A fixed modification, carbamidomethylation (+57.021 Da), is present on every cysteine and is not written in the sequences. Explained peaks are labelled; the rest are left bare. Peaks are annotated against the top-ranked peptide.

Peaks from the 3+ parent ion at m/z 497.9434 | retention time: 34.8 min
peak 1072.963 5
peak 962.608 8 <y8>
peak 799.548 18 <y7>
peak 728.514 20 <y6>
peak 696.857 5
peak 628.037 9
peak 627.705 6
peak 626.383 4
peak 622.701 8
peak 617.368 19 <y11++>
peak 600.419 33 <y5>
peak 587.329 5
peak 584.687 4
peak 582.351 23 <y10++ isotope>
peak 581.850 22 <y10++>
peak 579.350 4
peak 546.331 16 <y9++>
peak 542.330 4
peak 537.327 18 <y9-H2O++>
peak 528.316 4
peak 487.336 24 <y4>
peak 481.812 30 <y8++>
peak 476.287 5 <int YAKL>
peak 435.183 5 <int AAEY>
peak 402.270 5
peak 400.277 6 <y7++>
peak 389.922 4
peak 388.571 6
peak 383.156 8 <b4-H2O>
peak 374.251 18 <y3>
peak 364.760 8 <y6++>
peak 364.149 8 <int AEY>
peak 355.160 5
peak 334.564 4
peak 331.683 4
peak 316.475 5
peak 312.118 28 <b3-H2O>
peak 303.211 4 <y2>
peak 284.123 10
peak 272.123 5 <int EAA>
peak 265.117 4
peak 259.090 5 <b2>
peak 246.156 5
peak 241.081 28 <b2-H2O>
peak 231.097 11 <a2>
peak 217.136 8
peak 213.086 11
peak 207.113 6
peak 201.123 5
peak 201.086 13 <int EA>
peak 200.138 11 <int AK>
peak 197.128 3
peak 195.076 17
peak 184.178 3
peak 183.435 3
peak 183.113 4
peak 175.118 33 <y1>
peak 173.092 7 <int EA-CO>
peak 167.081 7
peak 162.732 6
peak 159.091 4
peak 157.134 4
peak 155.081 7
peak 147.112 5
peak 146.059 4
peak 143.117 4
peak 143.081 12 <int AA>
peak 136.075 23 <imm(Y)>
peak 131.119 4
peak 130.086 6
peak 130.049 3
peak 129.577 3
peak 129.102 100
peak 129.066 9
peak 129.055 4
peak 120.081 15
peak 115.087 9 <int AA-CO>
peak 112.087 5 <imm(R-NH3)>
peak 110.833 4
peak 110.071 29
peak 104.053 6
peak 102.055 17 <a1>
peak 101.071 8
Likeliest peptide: EEAAEYAKLLAKR [confident]
Modified residues: none | Calculated monoisotopic mass: 1490.8093 Da | Error: -0.6 ppm | Cleavages seen: 11 of 12 | From protein: Small ribosomal subunit protein eS6 (RPS6, P62753) | Taxon: Homo sapiens | Residues whose order the peaks leave open: none

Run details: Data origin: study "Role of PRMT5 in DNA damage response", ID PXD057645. In terms of species, the sample is from Homo sapiens. Proteolysis was carried out with trypsin. Spectra were acquired by HCD fragmentation; the instrument was Orbitrap Exploris 240.